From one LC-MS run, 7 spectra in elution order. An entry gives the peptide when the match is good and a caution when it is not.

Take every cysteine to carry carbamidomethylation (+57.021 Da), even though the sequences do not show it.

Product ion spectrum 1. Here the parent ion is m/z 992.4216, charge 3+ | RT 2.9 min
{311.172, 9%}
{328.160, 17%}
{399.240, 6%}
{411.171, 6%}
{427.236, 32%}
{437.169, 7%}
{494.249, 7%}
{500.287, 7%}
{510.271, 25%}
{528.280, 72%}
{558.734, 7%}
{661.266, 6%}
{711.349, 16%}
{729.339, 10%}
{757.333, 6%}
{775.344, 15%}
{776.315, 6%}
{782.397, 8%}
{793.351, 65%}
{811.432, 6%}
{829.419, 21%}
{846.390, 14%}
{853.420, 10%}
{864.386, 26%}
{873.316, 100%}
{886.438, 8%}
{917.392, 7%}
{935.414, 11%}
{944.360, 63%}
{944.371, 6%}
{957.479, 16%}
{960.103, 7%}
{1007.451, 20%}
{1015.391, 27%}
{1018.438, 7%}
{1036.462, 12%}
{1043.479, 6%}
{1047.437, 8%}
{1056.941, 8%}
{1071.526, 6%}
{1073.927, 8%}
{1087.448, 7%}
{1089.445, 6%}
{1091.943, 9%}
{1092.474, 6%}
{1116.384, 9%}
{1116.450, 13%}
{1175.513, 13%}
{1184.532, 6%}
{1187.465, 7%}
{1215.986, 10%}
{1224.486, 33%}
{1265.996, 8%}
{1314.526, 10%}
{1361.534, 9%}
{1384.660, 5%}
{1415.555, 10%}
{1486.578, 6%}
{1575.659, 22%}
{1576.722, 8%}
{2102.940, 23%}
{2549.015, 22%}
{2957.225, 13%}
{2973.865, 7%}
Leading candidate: AQQVTPGFGAGGNAQDDSSATAAPDS(ph)M(ox)TAR
Estimated confidence: low, 55%
Other contenders: AQQVTPGFGAGGNAQDDSSATAAPDSM(ox)T(ph)AR (very low, 30%)
Localization is not certain.
Peak annotations for the leading candidate: 873.32 y7 | 528.28 b5 | 944.36 y8 | 1224.49 y25 2+ | 427.24 b4 | 1015.39 y9 | 510.27 b5-H2O | 2102.94 b23 | 2549.02 y26 | 829.42 b8 | 328.16 b3 | 957.48 b10 | 775.34 y7-H3PO4 | 846.39 y8-H3PO4 | 1116.45 y10 | 1175.51 y25-H3PO4 2+ | 1215.99 y25-NH3 2+ | 1361.53 y13 | 886.44 b9 | 1073.93 y22 2+ | 1266.00 y26-H2O 2+ | 437.17 y7 2+ | 558.73 y10 2+ | 1187.47 y11 | 1071.53 b12 | 1384.66 b15

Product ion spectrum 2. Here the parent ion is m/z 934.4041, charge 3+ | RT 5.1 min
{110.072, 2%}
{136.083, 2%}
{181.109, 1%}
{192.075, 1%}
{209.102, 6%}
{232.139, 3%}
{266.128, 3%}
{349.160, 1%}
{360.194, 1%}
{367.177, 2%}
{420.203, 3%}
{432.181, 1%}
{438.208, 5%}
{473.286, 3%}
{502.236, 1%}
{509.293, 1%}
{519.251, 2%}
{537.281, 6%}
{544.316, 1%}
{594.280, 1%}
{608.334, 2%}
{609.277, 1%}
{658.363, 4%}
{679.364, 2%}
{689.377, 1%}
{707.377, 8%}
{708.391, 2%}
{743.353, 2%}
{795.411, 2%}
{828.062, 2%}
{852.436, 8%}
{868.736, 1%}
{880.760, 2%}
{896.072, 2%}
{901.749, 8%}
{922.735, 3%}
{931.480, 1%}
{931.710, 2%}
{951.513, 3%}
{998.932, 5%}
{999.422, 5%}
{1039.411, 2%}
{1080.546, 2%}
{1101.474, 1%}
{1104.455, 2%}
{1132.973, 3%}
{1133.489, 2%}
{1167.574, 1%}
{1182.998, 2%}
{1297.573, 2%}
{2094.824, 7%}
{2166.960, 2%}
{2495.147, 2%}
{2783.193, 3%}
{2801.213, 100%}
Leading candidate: AHGTAVGLPS(ph)DDDM(ox)GNSEVGHNALGAGR
Estimated confidence: high, 95%
Calculated monoisotopic mass: 2800.1872 Da
Peak annotations: 707.38 b8 | 852.44 y9 | 901.75 precursor-H3PO4 3+ | 2094.82 y20 | 537.28 b6 | 209.10 b2 | 438.21 b5 | 998.93 y20-H3PO4 2+ | 658.36 y7 | 1132.97 y22 2+ | 232.14 y2 | 420.20 b5-H2O | 951.51 y10 | 266.13 b3 | 473.29 y5 | 110.07 H immonium | 367.18 b4 | 2166.96 y22-H3PO4 | 795.41 y8 | 1104.46 y21 2+ | 1039.41 y20-NH3 2+ | 1080.55 y11 | 1133.49 y23-H3PO4 2+ | 2495.15 y26-H3PO4 | 743.35 y15 2+ | 544.32 y6 | 181.11 a2 | 349.16 b4-H2O | 360.19 y4 | 689.38 b8-H2O | 1167.57 y12

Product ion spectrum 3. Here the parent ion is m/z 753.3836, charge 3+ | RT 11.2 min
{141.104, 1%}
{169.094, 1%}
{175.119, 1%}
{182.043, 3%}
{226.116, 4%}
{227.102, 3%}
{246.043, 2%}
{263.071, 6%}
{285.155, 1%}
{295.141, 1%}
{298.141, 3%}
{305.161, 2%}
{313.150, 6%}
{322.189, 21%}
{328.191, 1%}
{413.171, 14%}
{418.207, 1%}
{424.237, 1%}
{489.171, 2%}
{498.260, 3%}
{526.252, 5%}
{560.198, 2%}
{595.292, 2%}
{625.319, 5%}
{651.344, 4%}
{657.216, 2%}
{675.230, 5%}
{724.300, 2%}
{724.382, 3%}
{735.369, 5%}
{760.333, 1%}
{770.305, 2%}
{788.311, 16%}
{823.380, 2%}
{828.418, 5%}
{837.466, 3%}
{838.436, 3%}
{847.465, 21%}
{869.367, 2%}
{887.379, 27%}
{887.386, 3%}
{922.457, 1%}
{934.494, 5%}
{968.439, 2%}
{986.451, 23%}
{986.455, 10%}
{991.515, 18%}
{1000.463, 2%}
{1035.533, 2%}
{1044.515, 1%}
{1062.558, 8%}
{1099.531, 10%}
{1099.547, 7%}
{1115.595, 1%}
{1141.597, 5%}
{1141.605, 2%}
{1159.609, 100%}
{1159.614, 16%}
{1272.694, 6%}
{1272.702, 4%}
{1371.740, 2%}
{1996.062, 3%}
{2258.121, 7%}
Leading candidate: DM(ox)PEADIVVLPAGSPVTLDFR
Estimated confidence: very high, 99%
Calculated monoisotopic mass: 2257.1300 Da
Peak annotations: 1159.61 y11 | 887.38 b8 | 986.45 b9 | 847.47 y7 | 322.19 y2 | 991.52 y9 | 788.31 b7 | 1099.53 b10 | 1062.56 y10 | 2258.12 precursor | 1272.69 y12 | 263.07 b2 | 313.15 int. PAGS | 526.25 int. PEADI | 1141.60 y11-H2O | 934.49 y8 | 675.23 b6 | 625.32 int. PEADIV | 226.12 int. PAG | 651.34 y5 | 298.14 int. PEA | 227.10 int. PE | 1996.06 y19 | 657.22 b6-H2O | 489.17 b4 | 823.38 b8-CH4SO | 968.44 b9-H2O | 869.37 b8-H2O | 1035.53 b10-CH4SO | 770.31 b7-H2O | 560.20 b5 | 1371.74 y13 | 305.16 y2-NH3 | 424.24 y7 2+ | 175.12 y1

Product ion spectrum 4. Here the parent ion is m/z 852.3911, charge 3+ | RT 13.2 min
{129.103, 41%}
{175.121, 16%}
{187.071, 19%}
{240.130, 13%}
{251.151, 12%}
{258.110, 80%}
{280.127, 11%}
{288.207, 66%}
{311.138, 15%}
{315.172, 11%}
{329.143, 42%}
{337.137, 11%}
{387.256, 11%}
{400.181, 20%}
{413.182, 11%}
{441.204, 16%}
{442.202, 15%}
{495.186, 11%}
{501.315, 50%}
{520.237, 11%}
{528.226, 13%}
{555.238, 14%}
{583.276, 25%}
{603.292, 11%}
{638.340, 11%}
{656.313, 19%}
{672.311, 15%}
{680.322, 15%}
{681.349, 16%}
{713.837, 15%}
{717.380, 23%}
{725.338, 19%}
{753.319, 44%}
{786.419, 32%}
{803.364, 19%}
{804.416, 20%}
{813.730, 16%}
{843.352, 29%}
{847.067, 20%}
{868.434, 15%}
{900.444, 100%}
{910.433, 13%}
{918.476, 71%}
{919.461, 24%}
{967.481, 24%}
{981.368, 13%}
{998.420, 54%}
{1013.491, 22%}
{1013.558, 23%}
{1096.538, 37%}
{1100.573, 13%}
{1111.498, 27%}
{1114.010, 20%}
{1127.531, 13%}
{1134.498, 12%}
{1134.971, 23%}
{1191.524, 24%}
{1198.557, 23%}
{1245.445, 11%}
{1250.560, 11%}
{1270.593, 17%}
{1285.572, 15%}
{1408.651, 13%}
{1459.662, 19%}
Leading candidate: DAAAAQKPDVESSSSINS(ph)SENVLR
Estimated confidence: moderate, 80%
Other contenders: DAAAAQKPDVESSSSINSS(ph)ENVLR (very low, 15%); DAAAAQKPDVESSSS(ph)INSSENVLR (very low, 5%)
Localization is not certain.
Peak annotations for the leading candidate: 900.44 y8-H3PO4 | 258.11 b3 | 288.21 y2 | 998.42 y8 | 501.32 y4 | 329.14 b4 | 1096.54 b11 | 786.42 y7-H3PO4 | 1111.50 y9 | 583.28 b12-H2O 2+ | 967.48 b10 | 1198.56 y10 | 717.38 y6 | 400.18 b5 | 1114.01 y20 2+ | 187.07 b2 | 1459.66 y13 | 1270.59 b13 | 175.12 y1 | 681.35 y13-H3PO4 2+ | 1285.57 y11 | 311.14 b4-H2O | 713.84 b15-H2O 2+ | 528.23 int. PDVES | 1100.57 y10-H3PO4 | 1134.50 b22 2+

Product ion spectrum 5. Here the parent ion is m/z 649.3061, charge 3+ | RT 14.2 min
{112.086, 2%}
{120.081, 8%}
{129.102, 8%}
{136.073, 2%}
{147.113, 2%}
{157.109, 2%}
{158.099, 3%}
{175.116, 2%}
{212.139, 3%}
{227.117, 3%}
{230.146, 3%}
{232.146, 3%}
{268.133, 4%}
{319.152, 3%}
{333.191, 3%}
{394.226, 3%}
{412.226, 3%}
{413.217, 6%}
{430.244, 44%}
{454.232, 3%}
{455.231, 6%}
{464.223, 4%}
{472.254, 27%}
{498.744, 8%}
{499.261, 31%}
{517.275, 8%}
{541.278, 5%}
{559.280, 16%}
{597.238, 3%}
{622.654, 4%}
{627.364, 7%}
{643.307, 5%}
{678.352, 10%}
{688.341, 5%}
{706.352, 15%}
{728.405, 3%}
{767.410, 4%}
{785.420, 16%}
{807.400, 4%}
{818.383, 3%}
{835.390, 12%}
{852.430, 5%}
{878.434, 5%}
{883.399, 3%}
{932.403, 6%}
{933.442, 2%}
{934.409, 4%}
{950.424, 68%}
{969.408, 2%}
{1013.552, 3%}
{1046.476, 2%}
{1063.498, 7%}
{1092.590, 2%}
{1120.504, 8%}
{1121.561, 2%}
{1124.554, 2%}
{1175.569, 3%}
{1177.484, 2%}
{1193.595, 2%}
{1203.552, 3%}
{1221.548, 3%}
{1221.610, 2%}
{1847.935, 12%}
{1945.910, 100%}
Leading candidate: RSLDSFEDLGTKS(ph)PTGR
Estimated confidence: very high, 98%
Calculated monoisotopic mass: 1944.8942 Da
Peak annotations: 950.42 b8 | 430.24 y4 | 499.26 y5-H3PO4 | 472.25 b4 | 559.28 b5 | 785.42 y8-H3PO4 | 706.35 b6 | 835.39 b7 | 678.35 a6 | 120.08 F immonium | 498.74 y9 2+ | 1063.50 b9 | 627.36 y6-H3PO4 | 413.22 y4-NH3 | 455.23 b4-NH3 | 932.40 b8-H2O | 541.28 b5-H2O | 643.31 precursor-H2O 3+ | 688.34 b6-H2O | 807.40 a7 | 818.38 b7-NH3 | 883.40 y8 | 454.23 b4-H2O | 597.24 y5 | 728.41 y7-H3PO4 | 333.19 y3 | 227.12 b2-NH3 | 412.23 y4-H2O | 1013.55 y10-H3PO4 | 1203.55 b11-H2O | 112.09 R-NH3 immonium | 157.11 y1-H2O | 175.12 y1 | 1046.48 b9-NH3

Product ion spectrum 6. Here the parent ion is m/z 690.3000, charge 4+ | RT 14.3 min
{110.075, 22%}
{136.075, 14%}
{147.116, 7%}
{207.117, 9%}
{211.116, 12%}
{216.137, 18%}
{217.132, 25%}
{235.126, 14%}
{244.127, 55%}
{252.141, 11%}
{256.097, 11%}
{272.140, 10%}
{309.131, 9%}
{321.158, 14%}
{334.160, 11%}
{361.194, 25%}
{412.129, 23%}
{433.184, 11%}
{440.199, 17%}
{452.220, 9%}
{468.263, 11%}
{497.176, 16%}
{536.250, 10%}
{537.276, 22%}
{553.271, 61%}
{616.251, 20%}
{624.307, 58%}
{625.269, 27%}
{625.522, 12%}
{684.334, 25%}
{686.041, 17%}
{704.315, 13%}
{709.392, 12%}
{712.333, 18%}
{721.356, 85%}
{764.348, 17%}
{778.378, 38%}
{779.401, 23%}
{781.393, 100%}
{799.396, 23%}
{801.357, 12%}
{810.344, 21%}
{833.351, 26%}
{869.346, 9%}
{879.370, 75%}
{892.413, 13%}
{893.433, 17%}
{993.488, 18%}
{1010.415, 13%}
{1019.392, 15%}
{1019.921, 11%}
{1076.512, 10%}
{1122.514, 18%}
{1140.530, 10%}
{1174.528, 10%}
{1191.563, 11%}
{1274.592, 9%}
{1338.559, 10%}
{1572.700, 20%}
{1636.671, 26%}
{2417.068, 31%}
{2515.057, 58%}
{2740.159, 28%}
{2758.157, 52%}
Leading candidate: SGVPFS(ph)PVRDPHM(ox)DM(ox)TNGPATNYR
Estimated confidence: moderate, 70%
Other contenders: SGVPFSPVRDPHM(ox)DM(ox)T(ph)NGPATNYR (very low, 20%)
Localization is not certain.
Peak annotations for the leading candidate: 721.36 y6 | 553.27 y4 | 624.31 y5 | 2515.06 y21 | 244.13 b3 | 2758.16 precursor | 778.38 y7 | 2417.07 y21-H3PO4 | 833.35 b8-H2O | 1636.67 y14 | 810.34 y14-NH3 2+ | 216.14 a3 | 993.49 y9 | 1122.51 b10 | 686.04 precursor-NH3 4+ | 764.35 int. PFS(ph)PVR | 497.18 int. DPHM(ox) | 1019.39 b18 2+ | 136.08 Y immonium | 321.16 y2-NH3 | 1010.42 b18-H2O 2+ | 892.41 y8 | 1076.51 y10-CH4SO | 536.25 y4-NH3 | 1140.53 y10 | 1338.56 y12-CH4SO | 452.22 y3

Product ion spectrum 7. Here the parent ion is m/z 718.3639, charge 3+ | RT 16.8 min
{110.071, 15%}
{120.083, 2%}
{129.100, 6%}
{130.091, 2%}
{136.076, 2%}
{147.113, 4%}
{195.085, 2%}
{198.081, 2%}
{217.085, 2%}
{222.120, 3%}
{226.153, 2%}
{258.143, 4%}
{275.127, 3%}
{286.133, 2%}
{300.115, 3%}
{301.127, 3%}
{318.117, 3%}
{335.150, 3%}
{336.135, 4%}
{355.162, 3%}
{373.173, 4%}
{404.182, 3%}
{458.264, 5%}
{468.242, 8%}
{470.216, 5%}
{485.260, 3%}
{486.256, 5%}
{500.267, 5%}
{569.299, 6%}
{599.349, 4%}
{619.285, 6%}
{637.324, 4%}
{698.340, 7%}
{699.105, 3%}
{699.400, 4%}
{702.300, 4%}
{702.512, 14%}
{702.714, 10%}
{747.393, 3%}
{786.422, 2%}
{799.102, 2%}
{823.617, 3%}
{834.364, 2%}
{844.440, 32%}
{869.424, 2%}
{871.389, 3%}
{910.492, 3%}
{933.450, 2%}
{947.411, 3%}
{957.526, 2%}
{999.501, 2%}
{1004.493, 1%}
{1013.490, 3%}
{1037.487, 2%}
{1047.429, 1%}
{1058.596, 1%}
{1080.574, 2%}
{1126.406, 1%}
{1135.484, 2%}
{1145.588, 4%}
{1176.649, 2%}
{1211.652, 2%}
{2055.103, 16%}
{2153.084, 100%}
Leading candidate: KQDITIT(ph)GASTLPKDEVEK
Estimated confidence: moderate, 80%
Peak annotations: 844.44 y7 | 468.24 b4-NH3 | 569.30 b5-NH3 | 619.29 y5 | 129.10 y1-H2O | 486.26 y4-H2O | 1145.59 y10 | 699.40 b6 | 147.11 y1 | 258.14 y2-H2O | 637.32 y12 2+ | 373.17 int. KDE | 747.39 y6 | 355.16 b3-NH3 | 910.49 b9-H3PO4 | 957.53 y8 | 1211.65 b12-H3PO4 | 1004.49 y18-NH3 2+

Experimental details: Embryos from imbibed half-grains were extracted in 8 M urea, digested with Lys-C and trypsin, and SDB-XC desalted. Phosphopeptides were enriched by HAMMOC titania tips and analysed by LC-MS/MS on a TripleTOF 5600. Sample details: organism: Hordeum vulgare; strain: Golden Promise; material: embryo; extract: phosphopeptide enrichment (HAMMOC, titania). Proteins were subjected to digestion with trypsin. For these measurements the instrument was TripleTOF 5600.